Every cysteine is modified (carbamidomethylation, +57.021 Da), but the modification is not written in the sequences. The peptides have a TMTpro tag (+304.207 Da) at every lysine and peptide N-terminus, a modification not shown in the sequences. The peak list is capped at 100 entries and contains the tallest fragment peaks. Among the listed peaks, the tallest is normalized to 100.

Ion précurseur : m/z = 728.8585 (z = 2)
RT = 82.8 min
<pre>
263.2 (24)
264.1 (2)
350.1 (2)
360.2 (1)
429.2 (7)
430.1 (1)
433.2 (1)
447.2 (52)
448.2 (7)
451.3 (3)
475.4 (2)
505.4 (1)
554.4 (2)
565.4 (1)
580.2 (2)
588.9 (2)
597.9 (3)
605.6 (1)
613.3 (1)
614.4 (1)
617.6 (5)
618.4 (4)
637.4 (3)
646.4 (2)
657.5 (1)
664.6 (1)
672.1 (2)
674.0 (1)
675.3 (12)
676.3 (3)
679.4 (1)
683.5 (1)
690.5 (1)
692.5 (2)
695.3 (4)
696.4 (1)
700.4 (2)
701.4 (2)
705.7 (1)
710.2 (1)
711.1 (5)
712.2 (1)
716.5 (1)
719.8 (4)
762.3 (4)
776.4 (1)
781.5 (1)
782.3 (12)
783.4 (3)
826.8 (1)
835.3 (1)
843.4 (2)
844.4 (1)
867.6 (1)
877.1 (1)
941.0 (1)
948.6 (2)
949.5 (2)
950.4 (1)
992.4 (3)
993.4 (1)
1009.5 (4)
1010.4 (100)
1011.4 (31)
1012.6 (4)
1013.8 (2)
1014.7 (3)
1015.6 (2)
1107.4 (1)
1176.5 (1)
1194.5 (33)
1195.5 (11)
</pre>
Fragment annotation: b6 1010.4, y4 447.2, b8 1194.5, b6 M+1 1011.4, y2 263.2, y6 675.3, b4 782.3, b8 M+1 1195.5, y4-H2O 429.2, y4 M+1 448.2, b3 695.3, p-H2O++ 719.8, y7 762.3, b4 M+1 783.4, b6-H2O 992.4, y6 M+1 676.3, b2 580.2, b3 M+1 696.4, y4-H2O M+1 430.1
Interpretation: QFDSPMPSPF (firm, 99%)
Calculated mass: 1455.7029 Da
Source protein: Microtubule-associated protein 2 (MAP2, P11137)
Protein's organism: Homo sapiens
Peptide ends: one end was not made by the enzyme
Order not fixed by the main ion series: Q1-F2, P5-M6, P7-S8, P9-F10

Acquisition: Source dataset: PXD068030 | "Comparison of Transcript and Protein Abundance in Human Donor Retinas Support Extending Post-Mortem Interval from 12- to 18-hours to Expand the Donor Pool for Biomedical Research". Source organism: Homo sapiens. The sample: material: retina (macular punch inferior to fovea); mixed in multiplex: post-mortem interval 12 h and 18 h, 7 donors; fraction: high pH fraction 25% acetonitrile. Proteins were subjected to digestion with trypsin. Instrument = Orbitrap Eclipse; fragmentation = CID. Fragment masses are of low resolution, good to about 0.5 m/z.